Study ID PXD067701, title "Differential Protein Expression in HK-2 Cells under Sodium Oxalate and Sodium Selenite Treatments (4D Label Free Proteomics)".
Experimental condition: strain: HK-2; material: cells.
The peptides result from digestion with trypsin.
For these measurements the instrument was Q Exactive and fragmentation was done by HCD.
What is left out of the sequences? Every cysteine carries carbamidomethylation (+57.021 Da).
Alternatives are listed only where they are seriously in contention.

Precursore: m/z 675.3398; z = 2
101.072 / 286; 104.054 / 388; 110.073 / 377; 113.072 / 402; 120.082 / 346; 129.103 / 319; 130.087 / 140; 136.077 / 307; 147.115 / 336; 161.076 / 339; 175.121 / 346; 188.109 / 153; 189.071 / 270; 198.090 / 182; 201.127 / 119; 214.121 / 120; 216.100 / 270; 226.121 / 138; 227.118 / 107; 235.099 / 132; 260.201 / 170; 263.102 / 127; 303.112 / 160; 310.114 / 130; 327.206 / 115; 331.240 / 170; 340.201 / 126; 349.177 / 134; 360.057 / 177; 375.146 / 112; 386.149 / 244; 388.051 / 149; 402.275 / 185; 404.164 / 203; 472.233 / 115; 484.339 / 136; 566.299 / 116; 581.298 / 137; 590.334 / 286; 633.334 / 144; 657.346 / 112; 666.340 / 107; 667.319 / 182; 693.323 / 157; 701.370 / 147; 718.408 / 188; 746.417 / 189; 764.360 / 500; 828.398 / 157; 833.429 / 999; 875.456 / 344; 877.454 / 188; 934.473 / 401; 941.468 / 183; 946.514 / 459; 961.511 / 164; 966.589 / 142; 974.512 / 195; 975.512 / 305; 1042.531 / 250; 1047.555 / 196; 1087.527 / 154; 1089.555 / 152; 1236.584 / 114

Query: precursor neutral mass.
The neutral mass is 1348.665 Da, from (m/z − 1.00728) × 2.

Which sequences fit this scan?
1. IGGGMGIAMCVQR (confident)

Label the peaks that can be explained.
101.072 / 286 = imm Q; 104.054 / 388 = imm M; 110.073 / 377 = unassigned; 113.072 / 402 = unassigned; 120.082 / 346 = unassigned; 129.103 / 319 = unassigned; 130.087 / 140 = unassigned; 136.077 / 307 = unassigned; 147.115 / 336 = unassigned; 161.076 / 339 = unassigned; 175.121 / 346 = y1; 188.109 / 153 = unassigned; 189.071 / 270 = unassigned; 198.090 / 182 = unassigned; 201.127 / 119 = unassigned; 214.121 / 120 = unassigned; 216.100 / 270 = unassigned; 226.121 / 138 = unassigned; 227.118 / 107 = unassigned; 235.099 / 132 = unassigned; 260.201 / 170 = unassigned; 263.102 / 127 = unassigned; 303.112 / 160 = unassigned; 310.114 / 130 = unassigned; 327.206 / 115 = unassigned; 331.240 / 170 = unassigned; 340.201 / 126 = unassigned; 349.177 / 134 = unassigned; 360.057 / 177 = unassigned; 375.146 / 112 = unassigned; 386.149 / 244 = unassigned; 388.051 / 149 = unassigned; 402.275 / 185 = unassigned; 404.164 / 203 = unassigned; 472.233 / 115 = unassigned; 484.339 / 136 = unassigned; 566.299 / 116 = unassigned; 581.298 / 137 = unassigned; 590.334 / 286 = unassigned; 633.334 / 144 = unassigned; 657.346 / 112 = b8; 666.340 / 107 = p-H2O^2+; 667.319 / 182 = unassigned; 693.323 / 157 = y5; 701.370 / 147 = unassigned; 718.408 / 188 = unassigned; 746.417 / 189 = unassigned; 764.360 / 500 = y6; 828.398 / 157 = unassigned; 833.429 / 999 = unassigned; 875.456 / 344 = unassigned; 877.454 / 188 = y7; 934.473 / 401 = y8; 941.468 / 183 = unassigned; 946.514 / 459 = unassigned; 961.511 / 164 = unassigned; 966.589 / 142 = unassigned; 974.512 / 195 = unassigned; 975.512 / 305 = unassigned; 1042.531 / 250 = unassigned; 1047.555 / 196 = unassigned; 1087.527 / 154 = unassigned; 1089.555 / 152 = unassigned; 1236.584 / 114 = y12